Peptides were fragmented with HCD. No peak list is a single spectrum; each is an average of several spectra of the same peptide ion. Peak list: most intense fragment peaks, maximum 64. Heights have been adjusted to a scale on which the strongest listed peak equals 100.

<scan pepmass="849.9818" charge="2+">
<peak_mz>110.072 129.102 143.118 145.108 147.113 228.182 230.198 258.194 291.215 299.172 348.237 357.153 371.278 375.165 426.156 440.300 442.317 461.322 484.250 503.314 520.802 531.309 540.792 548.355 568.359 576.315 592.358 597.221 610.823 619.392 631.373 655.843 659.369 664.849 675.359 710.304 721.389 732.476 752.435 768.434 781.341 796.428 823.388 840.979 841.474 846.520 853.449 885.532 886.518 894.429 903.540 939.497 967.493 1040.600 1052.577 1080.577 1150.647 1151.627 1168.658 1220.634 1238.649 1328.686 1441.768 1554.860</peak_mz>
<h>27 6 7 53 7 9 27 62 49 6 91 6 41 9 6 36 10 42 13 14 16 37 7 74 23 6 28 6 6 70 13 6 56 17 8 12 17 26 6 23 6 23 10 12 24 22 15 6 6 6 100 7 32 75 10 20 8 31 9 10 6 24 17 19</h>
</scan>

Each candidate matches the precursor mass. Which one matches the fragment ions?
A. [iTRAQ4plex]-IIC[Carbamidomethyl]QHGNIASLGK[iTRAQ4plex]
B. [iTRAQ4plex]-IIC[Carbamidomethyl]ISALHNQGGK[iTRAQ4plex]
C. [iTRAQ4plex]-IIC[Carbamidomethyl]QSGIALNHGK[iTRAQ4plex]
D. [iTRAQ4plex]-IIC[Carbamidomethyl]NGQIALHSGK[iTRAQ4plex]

[iTRAQ4plex]-IIC[Carbamidomethyl]QHGNIASLGK[iTRAQ4plex], listed as A. The counts of b and y ions that match are 27 for A, 11 for B, 13 for C and 10 for D.

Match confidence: near certain
Peak annotations:
291.215 y1
348.237 y2
461.322 y3
548.355 y4
619.392 y5
732.476 y6
846.520 y7
903.540 y8
1040.600 y9
520.802 y9++
1168.658 y10
1328.686 y11
664.849 y11++
1441.768 y12
721.389 y12++
258.194 b1
371.278 b2
531.309 b3
659.369 b4
796.428 b5
853.449 b6
967.493 b7
484.250 b7++
1080.577 b8
540.792 b8++
576.315 b9++
1238.649 b10
885.532 y8-H2O
886.518 y8-NH3
1150.647 y10-H2O
655.843 y11-H2O++
1220.634 b10-H2O
610.823 b10-H2O++
230.198 a1
503.314 a3
631.373 a4
768.434 a5
939.497 a7
1052.577 a8
840.979 p-H2O++
841.474 p-NH3++
299.172 internal-NIA
426.156 internal-C[Carbamidomethyl]QH
110.072 imm(H)
145.108 intact tag